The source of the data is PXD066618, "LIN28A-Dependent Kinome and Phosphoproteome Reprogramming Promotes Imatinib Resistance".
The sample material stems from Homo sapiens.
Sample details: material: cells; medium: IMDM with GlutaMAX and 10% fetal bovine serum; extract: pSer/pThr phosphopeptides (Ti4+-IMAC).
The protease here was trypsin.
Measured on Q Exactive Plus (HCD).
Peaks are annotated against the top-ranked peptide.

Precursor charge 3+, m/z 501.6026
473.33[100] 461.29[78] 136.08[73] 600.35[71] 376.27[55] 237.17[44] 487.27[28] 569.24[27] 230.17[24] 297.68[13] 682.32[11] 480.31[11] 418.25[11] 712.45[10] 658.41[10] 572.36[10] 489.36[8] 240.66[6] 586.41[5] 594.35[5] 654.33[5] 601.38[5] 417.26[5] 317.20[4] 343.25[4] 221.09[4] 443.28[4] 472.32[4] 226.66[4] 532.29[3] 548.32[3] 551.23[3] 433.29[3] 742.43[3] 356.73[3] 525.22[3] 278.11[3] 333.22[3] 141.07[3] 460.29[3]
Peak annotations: {"376.27": "y1 +K(tmt)", "473.33": "y2 +P", "237.17": "y2++", "601.38": "y4 +GA", "658.41": "y5 +G", "317.20": "b1 +(tmt)-S", "418.25": "b2 +T", "569.24": "b3 +C(triox)", "682.32": "b4 +I", "551.23": "b3-H2O", "654.33": "a4", "221.09": "int(YG)", "278.11": "int(YGG)", "136.08": "imm Y", "230.17": "tag ion"}
Best match: (tmt)-STC(triox)IYGGAPK(tmt) (strong, 90%)
Modifications: a TMT 6/10/11-plex tag on the N-terminus, trioxidation on C3 and a TMT 6/10/11-plex tag on K10
Calculated mass: 1501.7852 Da
Intensity explained: 57%
Cleavages seen: 8 of 9
Stretches of unproven order: G7-A8